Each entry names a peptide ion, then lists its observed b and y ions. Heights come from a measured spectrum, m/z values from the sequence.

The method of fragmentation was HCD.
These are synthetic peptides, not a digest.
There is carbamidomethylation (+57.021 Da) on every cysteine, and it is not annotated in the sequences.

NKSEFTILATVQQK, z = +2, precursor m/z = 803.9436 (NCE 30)
147.113(0.19) [y1] 243.145(1.00) [b2]
275.171(0.31) [y2] 330.177(0.43) [b3]
403.230(0.42) [y3] 459.220(0.32) [b4]
467.256(0.02) [b8(2+)] 502.298(0.40) [y4]
603.346(0.66) [y5] 606.288(0.25) [b5]
674.383(0.92) [y6] 707.336(0.19) [b6]
746.922(0.23) [y13(2+)] 787.467(0.91) [y7]
820.420(0.33) [b7] 900.551(0.44) [y8]
933.504(0.19) [b8] 1001.599(0.67) [y9]
1004.541(0.14) [b9] 1105.589(0.09) [b10]
1148.667(0.56) [y10] 1204.657(0.06) [b11]
1277.710(0.39) [y11] 1332.716(0.06) [b12]
1364.742(0.98) [y12] 1460.774(0.03) [b13]

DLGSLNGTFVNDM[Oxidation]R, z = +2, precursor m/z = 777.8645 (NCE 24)
175.119(0.06) [y1] 229.118(0.29) [b2]
286.140(0.25) [b3] 322.154(0.27) [y2]
373.172(0.46) [b4] 437.181(0.15) [y3]
486.256(0.20) [b5] 535.240(0.06) [y9(2+)]
551.224(0.71) [y4] 591.782(0.12) [y10(2+)]
600.299(0.15) [b6] 635.298(0.07) [y11(2+)]
650.293(0.45) [y5] 657.320(0.07) [b7]
663.809(0.26) [y12(2+)] 720.351(0.04) [y13(2+)]
758.368(0.08) [b8] 797.361(0.64) [y6]
898.409(0.26) [y7] 905.436(0.04) [b9]
955.430(0.83) [y8] 1004.505(0.05) [b10]
1069.473(1.00) [y9] 1118.548(0.06) [b11]
1182.557(0.26) [y10] 1233.575(0.01) [b12]
1269.589(0.06) [y11] 1326.611(0.13) [y12]

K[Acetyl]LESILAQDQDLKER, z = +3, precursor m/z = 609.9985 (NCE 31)
175.119(0.26) [y1] 273.174(0.03) [y4(2+)]
284.197(0.78) [b2] 304.162(0.21) [y2]
394.717(0.08) [y6(2+)] 413.239(0.41) [b3]
432.257(0.21) [y3] 452.230(0.11) [y7(2+)]
500.271(0.12) [b4] 516.259(0.19) [y8(2+)]
545.341(0.33) [y4] 551.778(0.64) [y9(2+)]
608.320(0.75) [y10(2+)] 613.356(0.10) [b5]
660.367(0.29) [y5] 664.862(0.21) [y11(2+)]
708.378(0.41) [y12(2+)] 726.440(0.09) [b6]
772.899(0.84) [y13(2+)] 788.426(0.45) [y6]
797.477(0.03) [b7] 829.441(0.21) [y14(2+)]
903.453(0.85) [y7] 1031.512(0.66) [y8]
1102.549(1.00) [y9] 1215.633(0.48) [y10]
1328.717(0.03) [y11]

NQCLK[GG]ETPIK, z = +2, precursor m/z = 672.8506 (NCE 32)
147.113(0.39) [y1] 243.109(0.45) [b2]
260.197(0.08) [y2] 357.250(0.61) [y3]
403.139(0.28) [b3] 458.297(0.39) [y4]
471.785(0.03) [y7(2+)] 551.800(0.11) [y8(2+)]
587.340(0.38) [y5] 615.829(0.13) [y9(2+)]
829.478(0.51) [y6] 887.404(0.03) [b6]
942.562(0.45) [y7] 1085.504(0.09) [b8]
1102.593(1.00) [y8]

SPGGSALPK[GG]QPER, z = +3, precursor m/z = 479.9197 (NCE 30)
175.119(0.15) [y1] 185.092(0.08) [b2]
201.111(0.02) [y3(2+)] 242.114(0.03) [b3]
299.135(0.07) [b4] 304.162(0.02) [y2]
386.209(0.03) [y5(2+)] 401.214(0.68) [y3]
434.735(1.00) [y6(2+)] 457.204(0.17) [b6]
491.277(0.06) [y7(2+)] 529.273(0.35) [y4]
570.288(0.23) [b7] 598.823(0.02) [y10(2+)]
627.333(0.02) [y11(2+)] 675.860(0.02) [y12(2+)]
771.411(0.16) [y5] 868.464(0.51) [y6]
981.548(0.02) [y7]

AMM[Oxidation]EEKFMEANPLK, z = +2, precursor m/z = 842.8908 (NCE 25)
147.113(0.26) [y1] 203.085(0.10) [b2]
350.120(0.20) [b3] 357.250(1.00) [y3]
471.293(0.20) [y4] 479.163(0.17) [b4]
542.330(0.30) [y5] 603.813(0.10) [y10(2+)]
608.205(0.27) [b5] 664.770(0.25) [b11(2+)]
671.372(0.20) [y6] 741.852(0.68) [y12(2+)]
769.838(0.09) [b13(2+)] 802.413(0.30) [y7]
807.372(0.43) [y13(2+)] 883.369(0.27) [b7]
949.481(0.61) [y8] 1014.409(0.24) [b8]
1077.576(0.42) [y9] 1143.452(0.24) [b9]
1206.619(0.19) [y10] 1214.489(0.10) [b10]
1328.532(0.66) [b11] 1335.661(0.30) [y11]
1538.669(0.11) [b13]

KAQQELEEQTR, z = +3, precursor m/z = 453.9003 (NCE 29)
175.119(0.23) [y1] 200.139(0.06) [b2]
228.632(0.03) [b4(2+)] 276.167(0.16) [y2]
293.153(0.16) [b5(2+)] 328.198(0.11) [b3]
388.201(0.03) [y6(2+)] 404.225(0.35) [y3]
414.217(0.03) [b7(2+)] 456.257(0.19) [b4]
533.268(0.90) [y4] 585.299(0.83) [b5]
662.310(1.00) [y5] 698.383(0.23) [b6]
775.394(0.16) [y6] 827.426(0.10) [b7]

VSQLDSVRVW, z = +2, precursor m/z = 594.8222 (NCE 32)
187.108(0.11) [b2] 205.097(0.33) [y1]
304.166(0.05) [y2] 315.166(0.10) [b3]
460.267(0.16) [y3] 559.335(0.13) [y4]
646.367(0.51) [y5] 761.394(1.00) [y6]
874.478(0.82) [y7] 885.479(0.07) [b8]
984.547(0.08) [b9] 1002.537(0.21) [y8]
1089.569(0.23) [y9]

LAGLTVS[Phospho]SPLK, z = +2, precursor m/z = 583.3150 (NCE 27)
147.113(0.09) [y1] 185.128(0.43) [b2]
242.150(0.42) [b3] 260.197(0.02) [y2]
306.144(0.02) [y5(2+)] 355.234(0.10) [b4]
357.250(0.10) [y3] 406.202(0.03) [y7(2+)]
456.282(0.04) [b5] 462.744(0.03) [y8(2+)]
611.280(0.15) [y5] 710.348(0.27) [y6]
811.396(0.89) [y7] 924.480(0.11) [y8]
981.502(1.00) [y9] 1052.539(0.32) [y10]